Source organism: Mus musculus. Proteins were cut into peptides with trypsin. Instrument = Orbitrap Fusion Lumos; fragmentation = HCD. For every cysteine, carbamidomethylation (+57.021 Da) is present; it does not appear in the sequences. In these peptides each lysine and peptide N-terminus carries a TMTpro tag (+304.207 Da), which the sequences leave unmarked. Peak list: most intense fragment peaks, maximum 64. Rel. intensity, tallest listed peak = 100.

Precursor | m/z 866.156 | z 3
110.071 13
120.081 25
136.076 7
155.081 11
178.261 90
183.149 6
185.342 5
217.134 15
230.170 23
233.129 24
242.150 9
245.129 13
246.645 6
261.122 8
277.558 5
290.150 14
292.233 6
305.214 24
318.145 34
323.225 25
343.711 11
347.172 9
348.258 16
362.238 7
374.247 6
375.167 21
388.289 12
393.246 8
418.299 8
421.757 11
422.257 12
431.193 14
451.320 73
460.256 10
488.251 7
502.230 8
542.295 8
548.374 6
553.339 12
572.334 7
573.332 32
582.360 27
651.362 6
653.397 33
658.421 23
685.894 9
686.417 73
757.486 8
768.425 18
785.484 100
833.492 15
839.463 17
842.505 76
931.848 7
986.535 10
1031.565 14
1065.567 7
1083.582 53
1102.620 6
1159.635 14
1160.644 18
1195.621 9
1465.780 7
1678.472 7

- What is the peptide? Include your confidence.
  1. GPNIVGPYGILQPFADAMK	very high, 99%

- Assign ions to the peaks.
  120.08  imm F
136.08  imm Y
155.08  internal GP
217.13  internal PF-CO
233.13  internal PY-CO
242.15  internal LQ
245.13  internal PF
261.12  internal PY
305.21  intact tag
318.15  internal GPY
362.24  b1
375.17  internal GPYG
431.19  internal PFAD
451.32  y1
502.23  internal PFADA
542.30  y7++
573.33  b3
582.36  y2
653.40  y3
658.42  a4
686.42  b4
757.49  a5
768.43  y4
785.48  b5
839.46  y5
842.51  b6
986.54  y6
1065.57  y7-H2O
1083.58  y7
1102.62  b8
1159.64  b9
1160.64  b9 13C

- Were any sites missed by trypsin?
  Missed cleavages: none.

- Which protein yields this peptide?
  NADH-ubiquinone oxidoreductase chain 1 (Mtnd1, P03888), residues 36 to 54; number of other genes with the same peptide: 2.

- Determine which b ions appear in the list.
  b1, b3, b4, b5, b6, b8 and b9.